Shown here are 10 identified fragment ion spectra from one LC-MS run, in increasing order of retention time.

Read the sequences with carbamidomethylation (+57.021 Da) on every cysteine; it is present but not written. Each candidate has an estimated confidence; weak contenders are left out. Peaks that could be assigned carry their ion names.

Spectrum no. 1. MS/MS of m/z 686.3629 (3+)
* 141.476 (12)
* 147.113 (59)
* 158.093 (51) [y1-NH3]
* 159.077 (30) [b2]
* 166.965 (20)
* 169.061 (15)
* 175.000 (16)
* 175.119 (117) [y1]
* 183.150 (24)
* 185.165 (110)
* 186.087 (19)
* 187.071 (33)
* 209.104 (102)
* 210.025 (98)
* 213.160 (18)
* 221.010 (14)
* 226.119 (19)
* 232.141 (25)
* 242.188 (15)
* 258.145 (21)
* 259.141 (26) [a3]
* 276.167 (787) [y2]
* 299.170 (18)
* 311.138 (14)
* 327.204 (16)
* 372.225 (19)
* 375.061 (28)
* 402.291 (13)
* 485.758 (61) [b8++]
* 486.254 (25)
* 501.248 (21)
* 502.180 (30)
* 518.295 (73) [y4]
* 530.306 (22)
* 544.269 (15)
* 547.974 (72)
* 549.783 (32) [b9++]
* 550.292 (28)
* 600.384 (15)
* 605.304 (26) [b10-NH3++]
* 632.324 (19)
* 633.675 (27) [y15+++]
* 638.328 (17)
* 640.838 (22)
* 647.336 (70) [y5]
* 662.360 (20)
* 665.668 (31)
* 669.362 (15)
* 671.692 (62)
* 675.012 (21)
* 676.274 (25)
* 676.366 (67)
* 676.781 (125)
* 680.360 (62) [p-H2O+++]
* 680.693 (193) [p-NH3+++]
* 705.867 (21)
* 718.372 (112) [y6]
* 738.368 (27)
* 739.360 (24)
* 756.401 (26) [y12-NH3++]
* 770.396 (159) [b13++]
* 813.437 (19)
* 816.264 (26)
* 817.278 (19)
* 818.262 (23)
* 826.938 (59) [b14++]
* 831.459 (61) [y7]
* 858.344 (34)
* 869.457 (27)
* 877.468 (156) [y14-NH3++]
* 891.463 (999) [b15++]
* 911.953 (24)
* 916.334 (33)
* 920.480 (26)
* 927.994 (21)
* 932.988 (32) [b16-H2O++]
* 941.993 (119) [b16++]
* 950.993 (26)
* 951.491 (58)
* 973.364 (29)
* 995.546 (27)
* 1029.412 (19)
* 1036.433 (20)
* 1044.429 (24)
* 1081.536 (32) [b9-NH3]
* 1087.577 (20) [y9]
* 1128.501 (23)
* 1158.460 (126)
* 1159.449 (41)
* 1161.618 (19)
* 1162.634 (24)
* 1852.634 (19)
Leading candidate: SAQELRREQQLAEIETR
Estimated confidence: 0.99

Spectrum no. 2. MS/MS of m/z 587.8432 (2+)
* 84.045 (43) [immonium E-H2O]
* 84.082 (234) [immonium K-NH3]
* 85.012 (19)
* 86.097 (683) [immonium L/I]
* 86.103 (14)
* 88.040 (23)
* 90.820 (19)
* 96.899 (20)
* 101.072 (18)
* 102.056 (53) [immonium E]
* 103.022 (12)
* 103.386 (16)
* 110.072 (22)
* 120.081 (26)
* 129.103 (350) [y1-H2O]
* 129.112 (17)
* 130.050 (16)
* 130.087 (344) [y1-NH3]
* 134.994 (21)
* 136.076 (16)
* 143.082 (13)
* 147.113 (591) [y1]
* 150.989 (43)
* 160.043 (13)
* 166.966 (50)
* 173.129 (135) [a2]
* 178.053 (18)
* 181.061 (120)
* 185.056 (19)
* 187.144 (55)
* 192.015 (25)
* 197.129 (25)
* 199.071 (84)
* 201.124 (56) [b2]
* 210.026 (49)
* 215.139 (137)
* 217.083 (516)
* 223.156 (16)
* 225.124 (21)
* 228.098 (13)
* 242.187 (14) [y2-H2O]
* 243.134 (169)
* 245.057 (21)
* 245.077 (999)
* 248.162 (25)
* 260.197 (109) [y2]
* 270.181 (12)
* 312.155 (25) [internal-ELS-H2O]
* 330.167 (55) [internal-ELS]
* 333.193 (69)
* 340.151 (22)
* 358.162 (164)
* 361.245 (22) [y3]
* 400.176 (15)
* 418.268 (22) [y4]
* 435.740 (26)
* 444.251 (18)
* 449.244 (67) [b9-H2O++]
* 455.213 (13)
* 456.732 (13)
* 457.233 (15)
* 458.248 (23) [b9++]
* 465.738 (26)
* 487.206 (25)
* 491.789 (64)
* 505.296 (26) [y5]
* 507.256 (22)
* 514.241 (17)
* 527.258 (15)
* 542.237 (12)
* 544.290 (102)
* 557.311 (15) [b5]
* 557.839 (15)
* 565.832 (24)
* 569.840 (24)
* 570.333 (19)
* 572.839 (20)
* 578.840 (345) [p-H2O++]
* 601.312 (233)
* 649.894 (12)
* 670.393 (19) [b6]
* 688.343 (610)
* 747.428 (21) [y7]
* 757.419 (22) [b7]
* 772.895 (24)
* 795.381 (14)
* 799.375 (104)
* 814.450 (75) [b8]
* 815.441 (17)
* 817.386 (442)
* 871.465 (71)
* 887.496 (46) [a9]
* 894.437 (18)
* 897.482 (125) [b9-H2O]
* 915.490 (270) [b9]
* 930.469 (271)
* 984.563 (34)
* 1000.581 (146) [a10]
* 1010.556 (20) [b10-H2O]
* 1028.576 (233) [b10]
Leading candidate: SLARELSGTIK
Estimated confidence: 0.99
Probably mixed in: DELESGPNWK, charge 2, m/z 587.77; its peaks: b2 at 245.077, y2 at 333.193, b3 at 358.162, b4 at 487.206, y4 at 544.290, y5 at 601.312, y6 at 688.343, y7 at 817.386, y8 at 930.469

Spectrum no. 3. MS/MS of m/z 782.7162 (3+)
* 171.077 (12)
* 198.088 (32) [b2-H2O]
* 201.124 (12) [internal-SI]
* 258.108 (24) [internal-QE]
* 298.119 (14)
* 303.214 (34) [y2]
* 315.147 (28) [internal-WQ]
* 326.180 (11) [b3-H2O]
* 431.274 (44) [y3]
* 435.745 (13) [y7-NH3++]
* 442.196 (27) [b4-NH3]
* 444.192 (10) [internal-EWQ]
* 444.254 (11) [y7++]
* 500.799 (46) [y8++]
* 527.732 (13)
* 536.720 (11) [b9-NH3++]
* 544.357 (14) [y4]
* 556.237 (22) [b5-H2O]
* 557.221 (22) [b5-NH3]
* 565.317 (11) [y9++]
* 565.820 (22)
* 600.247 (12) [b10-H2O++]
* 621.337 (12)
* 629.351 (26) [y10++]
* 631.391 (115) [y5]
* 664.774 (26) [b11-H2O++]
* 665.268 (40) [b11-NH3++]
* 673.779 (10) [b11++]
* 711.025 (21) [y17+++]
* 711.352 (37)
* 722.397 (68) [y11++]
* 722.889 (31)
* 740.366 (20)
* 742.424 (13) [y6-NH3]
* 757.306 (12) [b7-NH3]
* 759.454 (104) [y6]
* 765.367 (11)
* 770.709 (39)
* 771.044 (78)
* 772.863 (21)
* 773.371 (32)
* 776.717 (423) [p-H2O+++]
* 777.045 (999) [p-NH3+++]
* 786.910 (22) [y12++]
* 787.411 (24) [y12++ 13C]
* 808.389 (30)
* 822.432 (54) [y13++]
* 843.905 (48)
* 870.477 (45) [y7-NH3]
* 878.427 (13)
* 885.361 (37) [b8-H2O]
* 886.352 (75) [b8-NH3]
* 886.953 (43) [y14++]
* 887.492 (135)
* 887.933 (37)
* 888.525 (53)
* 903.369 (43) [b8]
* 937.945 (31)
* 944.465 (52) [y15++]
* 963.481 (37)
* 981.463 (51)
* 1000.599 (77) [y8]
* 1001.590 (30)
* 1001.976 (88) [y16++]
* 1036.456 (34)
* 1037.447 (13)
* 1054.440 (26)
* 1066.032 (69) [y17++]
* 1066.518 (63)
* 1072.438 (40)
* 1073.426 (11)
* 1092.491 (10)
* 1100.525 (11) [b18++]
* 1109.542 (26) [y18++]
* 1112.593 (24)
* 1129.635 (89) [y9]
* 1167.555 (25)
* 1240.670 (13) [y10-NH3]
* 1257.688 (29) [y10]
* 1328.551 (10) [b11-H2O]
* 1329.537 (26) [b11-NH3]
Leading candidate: QSKDDEAEWQELQQSIQRK
Estimated confidence: 0.99

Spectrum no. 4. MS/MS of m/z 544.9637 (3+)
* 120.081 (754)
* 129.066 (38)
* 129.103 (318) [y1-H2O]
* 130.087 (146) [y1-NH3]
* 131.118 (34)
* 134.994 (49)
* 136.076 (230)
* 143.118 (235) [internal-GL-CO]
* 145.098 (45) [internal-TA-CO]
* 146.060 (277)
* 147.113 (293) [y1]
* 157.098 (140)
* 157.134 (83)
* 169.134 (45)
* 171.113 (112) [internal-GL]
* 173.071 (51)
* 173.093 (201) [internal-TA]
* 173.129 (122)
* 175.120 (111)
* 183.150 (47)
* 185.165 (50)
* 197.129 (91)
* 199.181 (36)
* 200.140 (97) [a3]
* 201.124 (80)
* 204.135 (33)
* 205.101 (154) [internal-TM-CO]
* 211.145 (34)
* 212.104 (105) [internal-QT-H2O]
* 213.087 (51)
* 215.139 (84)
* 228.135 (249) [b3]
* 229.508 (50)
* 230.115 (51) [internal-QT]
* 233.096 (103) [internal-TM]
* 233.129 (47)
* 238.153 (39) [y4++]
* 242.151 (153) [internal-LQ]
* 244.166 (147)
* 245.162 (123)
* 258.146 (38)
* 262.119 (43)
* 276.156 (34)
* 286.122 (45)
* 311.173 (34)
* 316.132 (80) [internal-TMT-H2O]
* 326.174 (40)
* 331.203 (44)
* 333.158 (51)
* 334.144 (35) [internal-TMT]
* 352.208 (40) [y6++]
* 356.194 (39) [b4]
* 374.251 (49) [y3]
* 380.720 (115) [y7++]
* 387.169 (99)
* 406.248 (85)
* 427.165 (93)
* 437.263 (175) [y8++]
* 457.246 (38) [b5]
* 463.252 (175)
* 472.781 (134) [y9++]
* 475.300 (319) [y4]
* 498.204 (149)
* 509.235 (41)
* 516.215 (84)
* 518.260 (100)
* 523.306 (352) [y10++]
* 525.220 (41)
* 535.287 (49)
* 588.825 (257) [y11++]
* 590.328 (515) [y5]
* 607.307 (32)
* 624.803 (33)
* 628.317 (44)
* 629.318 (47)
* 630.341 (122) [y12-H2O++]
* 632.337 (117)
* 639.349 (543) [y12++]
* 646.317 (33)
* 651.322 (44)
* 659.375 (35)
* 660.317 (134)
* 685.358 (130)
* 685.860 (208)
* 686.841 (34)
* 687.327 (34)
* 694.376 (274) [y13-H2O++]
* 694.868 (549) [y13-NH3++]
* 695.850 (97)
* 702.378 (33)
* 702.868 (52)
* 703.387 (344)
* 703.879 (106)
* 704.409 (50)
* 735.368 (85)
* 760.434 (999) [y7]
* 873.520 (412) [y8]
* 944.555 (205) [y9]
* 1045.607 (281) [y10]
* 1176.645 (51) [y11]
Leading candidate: GGLQTMTALGIDTARK
Estimated confidence: 0.99

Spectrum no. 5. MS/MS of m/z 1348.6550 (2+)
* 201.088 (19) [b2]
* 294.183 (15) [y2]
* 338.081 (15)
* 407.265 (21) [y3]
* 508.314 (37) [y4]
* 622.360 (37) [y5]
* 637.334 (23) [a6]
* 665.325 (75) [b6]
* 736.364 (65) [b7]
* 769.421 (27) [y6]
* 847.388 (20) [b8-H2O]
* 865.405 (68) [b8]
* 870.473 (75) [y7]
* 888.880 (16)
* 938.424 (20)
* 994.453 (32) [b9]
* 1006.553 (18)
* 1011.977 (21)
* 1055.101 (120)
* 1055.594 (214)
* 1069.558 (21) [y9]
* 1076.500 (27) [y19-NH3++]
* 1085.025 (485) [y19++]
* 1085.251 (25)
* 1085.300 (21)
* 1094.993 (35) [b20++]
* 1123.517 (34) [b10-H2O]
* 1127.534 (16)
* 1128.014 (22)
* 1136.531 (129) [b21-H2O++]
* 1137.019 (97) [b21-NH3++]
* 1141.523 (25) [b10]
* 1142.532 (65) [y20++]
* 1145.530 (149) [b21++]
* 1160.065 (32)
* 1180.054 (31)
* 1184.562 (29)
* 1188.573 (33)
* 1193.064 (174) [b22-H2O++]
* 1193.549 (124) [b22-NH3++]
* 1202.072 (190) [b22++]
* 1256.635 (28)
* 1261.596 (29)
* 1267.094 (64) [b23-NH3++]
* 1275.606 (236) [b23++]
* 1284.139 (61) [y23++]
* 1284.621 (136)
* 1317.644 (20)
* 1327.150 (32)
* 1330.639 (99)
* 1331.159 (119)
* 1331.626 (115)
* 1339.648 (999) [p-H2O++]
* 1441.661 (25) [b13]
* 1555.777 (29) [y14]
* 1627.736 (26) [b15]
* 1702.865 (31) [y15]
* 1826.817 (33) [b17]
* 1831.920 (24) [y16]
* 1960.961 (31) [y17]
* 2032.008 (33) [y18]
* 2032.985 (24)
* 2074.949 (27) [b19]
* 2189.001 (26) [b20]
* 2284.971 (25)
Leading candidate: EALVDHAEEFSGRGEQATFNTLFK
Estimated confidence: 0.99

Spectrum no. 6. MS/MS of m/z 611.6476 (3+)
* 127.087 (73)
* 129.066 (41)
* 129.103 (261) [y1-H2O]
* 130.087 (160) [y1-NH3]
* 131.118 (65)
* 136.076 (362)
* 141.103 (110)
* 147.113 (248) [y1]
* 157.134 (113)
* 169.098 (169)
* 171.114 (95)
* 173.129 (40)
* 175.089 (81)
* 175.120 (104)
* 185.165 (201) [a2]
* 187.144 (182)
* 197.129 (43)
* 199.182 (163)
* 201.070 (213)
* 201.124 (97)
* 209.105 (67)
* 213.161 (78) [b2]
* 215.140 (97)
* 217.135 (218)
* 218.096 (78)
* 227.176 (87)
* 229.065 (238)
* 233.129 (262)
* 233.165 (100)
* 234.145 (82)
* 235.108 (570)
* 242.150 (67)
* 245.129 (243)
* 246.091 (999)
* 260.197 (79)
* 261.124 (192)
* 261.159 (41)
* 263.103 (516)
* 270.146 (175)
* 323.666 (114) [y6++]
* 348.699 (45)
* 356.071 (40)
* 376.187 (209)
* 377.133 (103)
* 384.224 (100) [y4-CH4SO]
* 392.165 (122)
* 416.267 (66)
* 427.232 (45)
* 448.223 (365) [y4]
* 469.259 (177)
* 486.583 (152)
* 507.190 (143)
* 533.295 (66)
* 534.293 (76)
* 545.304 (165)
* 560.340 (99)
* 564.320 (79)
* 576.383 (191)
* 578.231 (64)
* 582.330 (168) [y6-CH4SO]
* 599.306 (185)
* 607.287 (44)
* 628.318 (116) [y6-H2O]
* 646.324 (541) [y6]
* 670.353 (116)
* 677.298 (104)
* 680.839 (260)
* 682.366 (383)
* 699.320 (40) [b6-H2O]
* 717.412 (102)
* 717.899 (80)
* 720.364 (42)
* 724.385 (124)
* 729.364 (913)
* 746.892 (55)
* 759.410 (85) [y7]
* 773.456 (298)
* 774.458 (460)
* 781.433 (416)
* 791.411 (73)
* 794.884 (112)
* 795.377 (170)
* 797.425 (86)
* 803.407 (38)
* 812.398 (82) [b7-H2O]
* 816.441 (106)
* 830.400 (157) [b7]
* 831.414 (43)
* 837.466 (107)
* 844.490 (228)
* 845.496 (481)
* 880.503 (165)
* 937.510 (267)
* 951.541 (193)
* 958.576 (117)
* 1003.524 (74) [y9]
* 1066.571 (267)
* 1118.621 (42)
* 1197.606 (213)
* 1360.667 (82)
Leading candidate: LVEQCSLPFLPTPM[+15.9949]GK
Estimated confidence: 0.90
Probably mixed in: MNMPYMDAVVHEIQR, charge 3, m/z 611.95; its peaks: y1 at 175.120, b2 at 246.091, b3 at 377.133, y4 at 545.304, y5 at 682.366, y6 at 781.433, y7 at 880.503, y8 at 951.541, y9 at 1066.571, y10 at 1197.606, y11 at 1360.667

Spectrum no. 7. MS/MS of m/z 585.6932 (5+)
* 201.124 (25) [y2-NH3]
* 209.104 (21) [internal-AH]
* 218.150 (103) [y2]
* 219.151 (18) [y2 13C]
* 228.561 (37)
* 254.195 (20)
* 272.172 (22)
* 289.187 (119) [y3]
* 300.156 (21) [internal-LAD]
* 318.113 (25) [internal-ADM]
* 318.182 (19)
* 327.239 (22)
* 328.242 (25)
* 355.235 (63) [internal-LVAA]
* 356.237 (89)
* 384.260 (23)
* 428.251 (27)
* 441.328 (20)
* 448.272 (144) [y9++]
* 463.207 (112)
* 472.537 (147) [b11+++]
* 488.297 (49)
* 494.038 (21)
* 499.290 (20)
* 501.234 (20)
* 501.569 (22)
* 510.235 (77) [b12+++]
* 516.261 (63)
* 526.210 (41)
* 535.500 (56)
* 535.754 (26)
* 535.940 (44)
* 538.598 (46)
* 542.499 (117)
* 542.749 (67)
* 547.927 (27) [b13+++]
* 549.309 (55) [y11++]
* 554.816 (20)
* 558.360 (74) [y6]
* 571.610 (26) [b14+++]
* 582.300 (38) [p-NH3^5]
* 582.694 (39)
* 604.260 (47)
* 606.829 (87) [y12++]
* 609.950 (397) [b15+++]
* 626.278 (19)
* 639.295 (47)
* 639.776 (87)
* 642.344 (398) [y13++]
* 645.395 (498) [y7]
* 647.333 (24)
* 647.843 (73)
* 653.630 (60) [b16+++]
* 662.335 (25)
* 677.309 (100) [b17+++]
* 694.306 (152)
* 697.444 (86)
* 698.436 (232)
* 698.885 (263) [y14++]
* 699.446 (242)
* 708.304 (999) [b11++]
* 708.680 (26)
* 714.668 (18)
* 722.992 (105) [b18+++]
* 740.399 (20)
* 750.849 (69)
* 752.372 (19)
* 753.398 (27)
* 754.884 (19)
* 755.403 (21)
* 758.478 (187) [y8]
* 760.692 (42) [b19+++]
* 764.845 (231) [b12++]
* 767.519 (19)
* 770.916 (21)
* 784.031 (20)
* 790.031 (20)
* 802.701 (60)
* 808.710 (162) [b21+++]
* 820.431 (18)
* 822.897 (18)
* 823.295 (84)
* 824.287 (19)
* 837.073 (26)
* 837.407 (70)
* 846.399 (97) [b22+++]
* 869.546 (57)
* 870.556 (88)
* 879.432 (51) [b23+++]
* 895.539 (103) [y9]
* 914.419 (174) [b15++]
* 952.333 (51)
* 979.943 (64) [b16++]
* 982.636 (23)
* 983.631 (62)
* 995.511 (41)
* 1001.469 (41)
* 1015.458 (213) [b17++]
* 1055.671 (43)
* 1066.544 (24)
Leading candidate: M[+15.9949]REVCDEVRAH[+15.9949]LLADMAHISGLVAAK
Estimated confidence: 0.90

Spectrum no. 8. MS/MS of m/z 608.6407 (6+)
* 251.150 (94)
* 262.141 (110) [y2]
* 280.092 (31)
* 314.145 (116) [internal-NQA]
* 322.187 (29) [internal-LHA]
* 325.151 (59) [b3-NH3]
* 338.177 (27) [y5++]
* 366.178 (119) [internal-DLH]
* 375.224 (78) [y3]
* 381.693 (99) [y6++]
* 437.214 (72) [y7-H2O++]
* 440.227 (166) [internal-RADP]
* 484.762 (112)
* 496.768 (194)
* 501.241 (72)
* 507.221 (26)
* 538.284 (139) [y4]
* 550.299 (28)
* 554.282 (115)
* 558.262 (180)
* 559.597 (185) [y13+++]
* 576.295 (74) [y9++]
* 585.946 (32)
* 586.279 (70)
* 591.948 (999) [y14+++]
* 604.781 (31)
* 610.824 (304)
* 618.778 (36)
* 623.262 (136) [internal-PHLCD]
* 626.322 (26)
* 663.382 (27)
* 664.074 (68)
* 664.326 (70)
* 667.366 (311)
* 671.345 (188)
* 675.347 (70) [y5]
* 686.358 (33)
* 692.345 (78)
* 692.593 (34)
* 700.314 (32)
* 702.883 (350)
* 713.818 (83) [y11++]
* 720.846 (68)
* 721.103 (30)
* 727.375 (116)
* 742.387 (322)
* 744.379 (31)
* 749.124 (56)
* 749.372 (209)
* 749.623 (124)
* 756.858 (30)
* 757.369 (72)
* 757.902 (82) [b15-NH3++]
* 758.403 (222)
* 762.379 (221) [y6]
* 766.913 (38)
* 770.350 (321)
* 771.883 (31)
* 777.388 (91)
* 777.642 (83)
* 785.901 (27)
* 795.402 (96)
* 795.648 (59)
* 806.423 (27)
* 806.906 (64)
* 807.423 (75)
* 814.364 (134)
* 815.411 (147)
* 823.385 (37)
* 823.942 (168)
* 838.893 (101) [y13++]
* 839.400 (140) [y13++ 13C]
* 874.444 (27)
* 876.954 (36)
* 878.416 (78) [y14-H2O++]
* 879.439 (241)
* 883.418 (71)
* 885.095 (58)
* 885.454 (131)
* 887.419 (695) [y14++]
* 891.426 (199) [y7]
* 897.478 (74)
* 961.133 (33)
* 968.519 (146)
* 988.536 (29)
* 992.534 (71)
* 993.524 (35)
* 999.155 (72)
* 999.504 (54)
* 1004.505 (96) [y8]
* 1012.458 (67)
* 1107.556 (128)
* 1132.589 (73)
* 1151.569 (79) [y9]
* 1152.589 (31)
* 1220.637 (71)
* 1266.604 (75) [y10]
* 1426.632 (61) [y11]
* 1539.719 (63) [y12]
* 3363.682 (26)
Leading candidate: NLNQALLDLHALGSARADPHLCDFLESHYLDK
Estimated confidence: 0.90

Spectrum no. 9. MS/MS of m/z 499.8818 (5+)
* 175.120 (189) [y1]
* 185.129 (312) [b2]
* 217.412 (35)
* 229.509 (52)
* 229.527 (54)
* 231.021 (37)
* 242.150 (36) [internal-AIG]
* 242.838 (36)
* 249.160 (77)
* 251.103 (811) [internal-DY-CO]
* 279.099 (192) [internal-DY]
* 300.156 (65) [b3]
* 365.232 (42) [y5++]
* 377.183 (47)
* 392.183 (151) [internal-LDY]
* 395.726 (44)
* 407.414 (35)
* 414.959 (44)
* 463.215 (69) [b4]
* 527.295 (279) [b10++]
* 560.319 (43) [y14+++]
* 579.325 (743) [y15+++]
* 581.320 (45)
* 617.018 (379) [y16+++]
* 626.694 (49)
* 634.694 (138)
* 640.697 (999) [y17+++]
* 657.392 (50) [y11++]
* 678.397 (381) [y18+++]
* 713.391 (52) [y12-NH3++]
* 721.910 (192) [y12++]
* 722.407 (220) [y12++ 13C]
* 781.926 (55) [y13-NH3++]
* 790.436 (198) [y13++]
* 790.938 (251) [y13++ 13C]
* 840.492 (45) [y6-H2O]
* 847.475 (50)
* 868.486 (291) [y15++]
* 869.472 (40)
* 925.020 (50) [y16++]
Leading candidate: ALDYLAIGVHELAAISERRIER
Estimated confidence: 0.99

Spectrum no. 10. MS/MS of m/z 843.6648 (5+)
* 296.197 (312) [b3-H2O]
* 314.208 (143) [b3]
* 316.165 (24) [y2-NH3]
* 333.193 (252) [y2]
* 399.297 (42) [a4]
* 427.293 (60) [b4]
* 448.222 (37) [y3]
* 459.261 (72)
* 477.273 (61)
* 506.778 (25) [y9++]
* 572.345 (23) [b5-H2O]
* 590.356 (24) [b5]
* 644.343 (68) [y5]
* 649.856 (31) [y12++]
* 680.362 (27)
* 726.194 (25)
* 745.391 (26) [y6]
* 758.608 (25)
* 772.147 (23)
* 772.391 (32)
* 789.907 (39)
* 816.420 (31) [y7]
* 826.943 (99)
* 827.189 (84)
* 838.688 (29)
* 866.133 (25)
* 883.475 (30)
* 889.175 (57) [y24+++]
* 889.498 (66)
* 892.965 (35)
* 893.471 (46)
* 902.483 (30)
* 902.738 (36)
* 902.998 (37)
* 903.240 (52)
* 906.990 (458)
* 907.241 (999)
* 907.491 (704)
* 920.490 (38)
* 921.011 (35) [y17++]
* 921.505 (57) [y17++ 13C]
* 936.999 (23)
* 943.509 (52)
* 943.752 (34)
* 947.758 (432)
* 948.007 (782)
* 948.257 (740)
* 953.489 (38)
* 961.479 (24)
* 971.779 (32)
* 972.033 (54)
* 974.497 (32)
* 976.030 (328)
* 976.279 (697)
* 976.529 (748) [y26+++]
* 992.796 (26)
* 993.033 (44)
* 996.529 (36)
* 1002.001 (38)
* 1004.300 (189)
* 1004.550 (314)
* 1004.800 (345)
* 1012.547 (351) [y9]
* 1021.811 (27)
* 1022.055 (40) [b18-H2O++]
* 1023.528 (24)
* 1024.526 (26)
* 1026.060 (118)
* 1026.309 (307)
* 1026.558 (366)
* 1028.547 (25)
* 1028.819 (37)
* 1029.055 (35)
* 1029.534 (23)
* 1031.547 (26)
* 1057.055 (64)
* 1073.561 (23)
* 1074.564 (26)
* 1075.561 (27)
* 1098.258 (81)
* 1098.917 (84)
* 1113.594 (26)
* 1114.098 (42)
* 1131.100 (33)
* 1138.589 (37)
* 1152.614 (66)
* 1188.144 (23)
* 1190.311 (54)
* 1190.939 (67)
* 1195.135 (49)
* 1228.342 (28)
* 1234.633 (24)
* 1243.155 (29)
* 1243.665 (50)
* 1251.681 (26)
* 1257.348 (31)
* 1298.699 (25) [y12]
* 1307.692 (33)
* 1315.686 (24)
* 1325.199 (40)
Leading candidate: LSILYPATTGRNFDEILRVVDSLQLTGTKPVATPVDWK
Estimated confidence: 0.90

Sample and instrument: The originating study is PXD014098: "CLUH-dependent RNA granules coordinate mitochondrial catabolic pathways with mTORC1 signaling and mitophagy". The origin of the sample is Mus musculus. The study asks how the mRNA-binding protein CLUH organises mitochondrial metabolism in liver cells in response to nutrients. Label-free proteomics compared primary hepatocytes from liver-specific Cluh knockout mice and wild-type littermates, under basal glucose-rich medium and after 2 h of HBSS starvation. Conditions of this sample: material: primary hepatocytes; genotype: liver-specific Cluh knockout. The peptides result from digestion with trypsin. The spectra come from Q Exactive, and fragmentation was by HCD.